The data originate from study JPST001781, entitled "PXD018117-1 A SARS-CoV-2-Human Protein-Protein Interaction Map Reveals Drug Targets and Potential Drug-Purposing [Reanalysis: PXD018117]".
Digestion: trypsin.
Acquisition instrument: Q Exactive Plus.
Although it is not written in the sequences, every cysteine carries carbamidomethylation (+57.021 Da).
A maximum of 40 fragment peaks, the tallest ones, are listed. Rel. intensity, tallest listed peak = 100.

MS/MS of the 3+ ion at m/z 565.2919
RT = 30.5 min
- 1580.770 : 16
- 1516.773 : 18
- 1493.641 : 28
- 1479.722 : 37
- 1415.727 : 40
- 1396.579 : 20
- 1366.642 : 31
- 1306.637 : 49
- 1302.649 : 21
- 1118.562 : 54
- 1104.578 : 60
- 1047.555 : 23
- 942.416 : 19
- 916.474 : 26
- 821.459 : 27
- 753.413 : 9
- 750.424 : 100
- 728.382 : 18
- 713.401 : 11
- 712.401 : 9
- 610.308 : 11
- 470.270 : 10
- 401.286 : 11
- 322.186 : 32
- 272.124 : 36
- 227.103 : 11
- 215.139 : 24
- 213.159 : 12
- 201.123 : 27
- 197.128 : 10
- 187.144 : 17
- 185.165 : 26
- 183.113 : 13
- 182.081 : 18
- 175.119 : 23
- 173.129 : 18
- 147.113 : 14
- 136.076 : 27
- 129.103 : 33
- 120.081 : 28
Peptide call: LTLTM[+15.9949]PETMSIERR (highly likely, 90%)
PTMs: oxidation on M5
Elemental formula: C70H124N20O24S2
Precursor error: -0.0 ppm
Explained intensity: 29%
Cleavages seen: 5 of 13
Measured neutral mass: 1692.854 Da
Order not fixed by the main ion series: T4-M5, P6-R13
Identified fragments: 175.12 = y(1); 187.14 = a(2); 197.13 = b(2)-H2O; 215.14 = b(2); 1118.56 = y(9); 1302.65 = y(11)-CH4SO; 1366.64 = y(11); 1415.73 = y(12)-CH4SO; 1479.72 = y(12); 1516.77 = y(13)-CH4SO; 1580.77 = y(13)